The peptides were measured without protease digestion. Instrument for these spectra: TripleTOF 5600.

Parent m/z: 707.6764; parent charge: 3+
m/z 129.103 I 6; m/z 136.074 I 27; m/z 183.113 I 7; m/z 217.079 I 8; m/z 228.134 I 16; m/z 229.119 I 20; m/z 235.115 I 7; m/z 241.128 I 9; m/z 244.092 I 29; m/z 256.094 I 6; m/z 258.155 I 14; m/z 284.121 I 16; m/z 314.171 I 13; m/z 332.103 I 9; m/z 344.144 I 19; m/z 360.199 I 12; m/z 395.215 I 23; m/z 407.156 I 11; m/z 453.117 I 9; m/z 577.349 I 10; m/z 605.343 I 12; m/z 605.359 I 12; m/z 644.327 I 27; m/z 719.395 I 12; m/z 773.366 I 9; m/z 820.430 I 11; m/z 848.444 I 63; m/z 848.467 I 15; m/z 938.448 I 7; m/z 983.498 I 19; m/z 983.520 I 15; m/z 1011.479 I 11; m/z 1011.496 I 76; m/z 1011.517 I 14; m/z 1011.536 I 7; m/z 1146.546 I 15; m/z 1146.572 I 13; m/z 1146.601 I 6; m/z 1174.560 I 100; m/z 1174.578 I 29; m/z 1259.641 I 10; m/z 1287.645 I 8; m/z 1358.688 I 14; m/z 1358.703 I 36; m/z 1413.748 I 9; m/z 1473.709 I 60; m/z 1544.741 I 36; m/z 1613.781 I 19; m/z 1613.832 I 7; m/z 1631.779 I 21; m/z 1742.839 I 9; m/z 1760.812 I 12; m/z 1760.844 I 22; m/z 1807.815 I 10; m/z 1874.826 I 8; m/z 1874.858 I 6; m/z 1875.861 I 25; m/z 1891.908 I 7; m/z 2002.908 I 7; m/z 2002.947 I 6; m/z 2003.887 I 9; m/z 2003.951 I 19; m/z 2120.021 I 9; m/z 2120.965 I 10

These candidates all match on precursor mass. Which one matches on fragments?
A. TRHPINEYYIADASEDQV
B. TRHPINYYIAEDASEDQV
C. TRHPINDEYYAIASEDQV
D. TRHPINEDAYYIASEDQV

Option A. Matches (b and y ions) = 17 for A, 13 for B, 12 for C and 13 for D.

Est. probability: 99%
Peak labels:
m/z 136.074: imm(Y)
m/z 217.079: int(SE)
m/z 228.134: y2-H2O
m/z 229.119: y2-NH3
m/z 235.115: int(HP)
m/z 241.128: b2-NH3
m/z 244.092: int(NE)
m/z 258.155: b2
m/z 332.103: int(SED)
m/z 344.144: y3-NH3
m/z 360.199: b6^2
m/z 395.215: b3
m/z 407.156: int(NEY)
m/z 577.349: a5
m/z 605.359: b5
m/z 644.327: b10^2
m/z 719.395: b6
m/z 820.430: a7
m/z 848.444: b7
m/z 983.498: a8
m/z 1011.496: b8
m/z 1146.572: a9
m/z 1174.560: b9
m/z 1259.641: a10
m/z 1287.645: b10
m/z 1358.688: b11
m/z 1473.709: b12
m/z 1544.741: b13
m/z 1613.781: b14-H2O
m/z 1631.779: b14
m/z 1742.839: b15-H2O
m/z 1760.812: b15
m/z 1875.861: b16
m/z 2002.908: y17-NH3
m/z 2003.887: b17
m/z 2120.965: parent